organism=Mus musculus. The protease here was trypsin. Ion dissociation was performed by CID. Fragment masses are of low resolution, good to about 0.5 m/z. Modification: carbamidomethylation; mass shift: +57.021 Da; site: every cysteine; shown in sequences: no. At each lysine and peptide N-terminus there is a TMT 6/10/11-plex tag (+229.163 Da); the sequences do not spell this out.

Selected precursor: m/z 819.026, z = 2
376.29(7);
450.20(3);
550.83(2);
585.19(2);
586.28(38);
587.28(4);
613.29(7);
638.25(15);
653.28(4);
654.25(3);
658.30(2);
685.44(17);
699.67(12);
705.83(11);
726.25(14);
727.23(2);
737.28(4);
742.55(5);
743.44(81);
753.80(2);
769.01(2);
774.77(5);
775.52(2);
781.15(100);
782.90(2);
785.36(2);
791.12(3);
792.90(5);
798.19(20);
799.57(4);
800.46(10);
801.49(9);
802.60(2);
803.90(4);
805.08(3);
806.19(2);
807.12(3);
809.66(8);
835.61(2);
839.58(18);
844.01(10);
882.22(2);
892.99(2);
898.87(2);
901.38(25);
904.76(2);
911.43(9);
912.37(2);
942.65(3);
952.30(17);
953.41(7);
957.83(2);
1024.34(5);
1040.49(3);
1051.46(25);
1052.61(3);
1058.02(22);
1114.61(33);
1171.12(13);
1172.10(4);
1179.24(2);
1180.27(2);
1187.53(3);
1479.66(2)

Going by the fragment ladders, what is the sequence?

With a charge of 2+, the precursor at m/z 819.026 amounts to 1636.037 Da as a neutral molecule.

y ladder, read from the C-terminal end, beginning with water plus a proton (19.018):
y1 376.29: +357.27 = K(+229.16)
y3 586.28: +209.99 = possibly L/I + P
y4 685.44: +99.16 = V
y5 798.19: +112.75 = L/I
y6 911.43: +113.24 = L/I
y8 1187.53: +276.10 = possibly E + F, or E + M(+15.99), or L/I + Y
Going from the last y ion to the whole peptide (MH+): 449.51 = possibly G + Y, after taking off the terminal +229.16

b series read N-terminus first; origin at a proton (1.007):
b2 450.20: +449.19 = possibly G + Y, after taking off the terminal +229.16
b3 613.29: +163.09 = Y
b4 726.25: +112.96 = L/I
b5 839.58: +113.33 = L/I
b6 952.30: +112.72 = L/I
b7 1051.46: +99.16 = V
What is left from the last b ion to MH+ less water: 567.57 = a gap of unknown composition

Together the steps give <gap 449.19>YLLLV<gap 209.99>K, with each open stretch written as its mass. Any L could be I.

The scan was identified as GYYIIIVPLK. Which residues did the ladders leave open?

- [+229.1629]-GY: calculated 449.248, observed 449.19
- PL: calculated 210.137, observed 209.99
Total: 1636.037 Da calculated, 1636.037 Da from the precursor.

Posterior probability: 0.99
Assigned peaks: y3 (586.28); b7 (1051.46); y5 (798.19); b5 (839.58); y4 (685.44); b6 (952.30); b4 (726.25); y6 (911.43); parent-H2O^2 (809.66); b3 (613.29); y1 (376.29); b6 iso1 (953.41); y3 iso1 (587.28); b7 iso1 (1052.61); y8 (1187.53); b2 (450.20); y6 iso1 (912.37); b4 iso1 (727.23); a3 (585.19)